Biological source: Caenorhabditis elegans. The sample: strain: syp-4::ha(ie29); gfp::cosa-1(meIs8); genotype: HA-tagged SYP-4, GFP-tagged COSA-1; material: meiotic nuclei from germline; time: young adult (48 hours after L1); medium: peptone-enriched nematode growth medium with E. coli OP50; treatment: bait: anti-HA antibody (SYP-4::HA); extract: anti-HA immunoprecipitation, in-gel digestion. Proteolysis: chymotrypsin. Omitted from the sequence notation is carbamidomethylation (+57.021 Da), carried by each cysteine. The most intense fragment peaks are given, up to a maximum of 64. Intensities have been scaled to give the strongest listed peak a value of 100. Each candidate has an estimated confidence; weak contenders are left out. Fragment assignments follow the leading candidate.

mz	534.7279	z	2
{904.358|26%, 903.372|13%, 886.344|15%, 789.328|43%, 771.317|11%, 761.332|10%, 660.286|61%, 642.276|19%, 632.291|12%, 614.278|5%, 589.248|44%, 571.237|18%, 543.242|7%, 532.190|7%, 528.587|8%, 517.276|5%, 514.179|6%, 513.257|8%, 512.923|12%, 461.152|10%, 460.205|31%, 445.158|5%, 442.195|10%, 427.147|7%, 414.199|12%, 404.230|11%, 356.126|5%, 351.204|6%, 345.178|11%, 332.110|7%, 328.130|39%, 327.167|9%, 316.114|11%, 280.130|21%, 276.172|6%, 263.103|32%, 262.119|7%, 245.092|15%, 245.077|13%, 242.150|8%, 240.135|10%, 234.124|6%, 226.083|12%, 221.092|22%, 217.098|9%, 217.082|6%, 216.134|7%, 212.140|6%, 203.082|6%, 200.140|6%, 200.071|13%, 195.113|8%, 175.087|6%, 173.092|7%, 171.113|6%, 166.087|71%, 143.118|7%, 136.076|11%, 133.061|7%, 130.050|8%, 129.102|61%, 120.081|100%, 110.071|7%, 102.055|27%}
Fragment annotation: y1 at 166.087; y2 at 280.130; b2 at 216.134; b3 at 345.178; b4 at 460.205; b5 at 589.248; b6 at 660.286; b7 at 789.328; b8 at 903.372; y2-18 at 262.119; y2-17 at 263.103; b3-18 at 327.167; b4-18 at 442.195; b5-18 at 571.237; b6-18 at 642.276; b7-18 at 771.317; b8-17 at 886.344; a6 at 632.291; a7 at 761.332; internal SE at 217.082; internal ED at 245.077; internal DEA at 316.114; internal SED at 332.110; internal EDEA at 445.158; internal SEDE at 461.152; E immonium at 102.055; F immonium at 120.081
Call: KSEDEAENF (99%)
Modifications: none
Molecular formula: C44H65N11O20
Theoretical neutral mass: 1067.4407 Da
Matched intensity: 60%
Bonds covered: 7 of 8
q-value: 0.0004